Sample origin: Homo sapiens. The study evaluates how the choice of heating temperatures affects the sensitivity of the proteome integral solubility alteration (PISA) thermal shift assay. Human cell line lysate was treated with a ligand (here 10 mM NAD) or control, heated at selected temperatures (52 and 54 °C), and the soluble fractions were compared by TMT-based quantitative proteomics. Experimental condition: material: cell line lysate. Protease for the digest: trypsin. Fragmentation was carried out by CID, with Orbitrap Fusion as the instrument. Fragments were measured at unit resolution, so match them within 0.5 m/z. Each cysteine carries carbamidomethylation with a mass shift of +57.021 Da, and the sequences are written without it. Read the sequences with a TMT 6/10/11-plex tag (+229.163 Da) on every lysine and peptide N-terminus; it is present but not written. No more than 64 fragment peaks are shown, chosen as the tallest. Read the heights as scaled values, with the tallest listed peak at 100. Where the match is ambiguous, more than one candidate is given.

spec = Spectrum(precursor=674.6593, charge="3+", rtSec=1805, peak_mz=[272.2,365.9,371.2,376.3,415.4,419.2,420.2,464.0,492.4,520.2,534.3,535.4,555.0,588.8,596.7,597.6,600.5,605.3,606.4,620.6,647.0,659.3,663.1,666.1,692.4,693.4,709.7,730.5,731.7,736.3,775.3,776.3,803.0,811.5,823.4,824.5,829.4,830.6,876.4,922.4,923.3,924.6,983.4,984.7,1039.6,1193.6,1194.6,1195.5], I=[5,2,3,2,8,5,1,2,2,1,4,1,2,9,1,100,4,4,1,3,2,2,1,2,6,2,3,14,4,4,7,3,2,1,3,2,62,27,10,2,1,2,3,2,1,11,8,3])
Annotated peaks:
| m/z | ion |
|---|---|
| 272.2 | y2 +PR |
| 419.2 | y3 +F |
| 534.3 | y4 +D |
| 605.3 | y5 +A |
| 692.4 | y6 +S |
| 823.4 | y7 +M |
| 983.4 | y8 +C |
| 1193.6 | y10 +PL |
| 597.6 | y10^2 |
| 647.0 | y11^2 +V |
| 730.5 | b5 |
| 829.4 | b6 +V |
| 1039.6 | b8 +PL |
| 600.5 | b9^2 +C |
| 709.7 | b11^2 +MS |
| 415.4 | b2 or b6^2 |
| 420.2 | y3+i |
| 535.4 | y4+i |
| 606.4 | y5+i |
| 693.4 | y6+i |
| 824.5 | y7+i |
| 830.6 | b6+i |
| 1194.6 | y10+i |
Best match: ANEDAVPLCMSADFPR
Conf.: near certain, 99%
PTMs: only the fixed ones; Molecular formula: C83[13C]4H137N22[15N]O28S2; Explained intensity: 80%; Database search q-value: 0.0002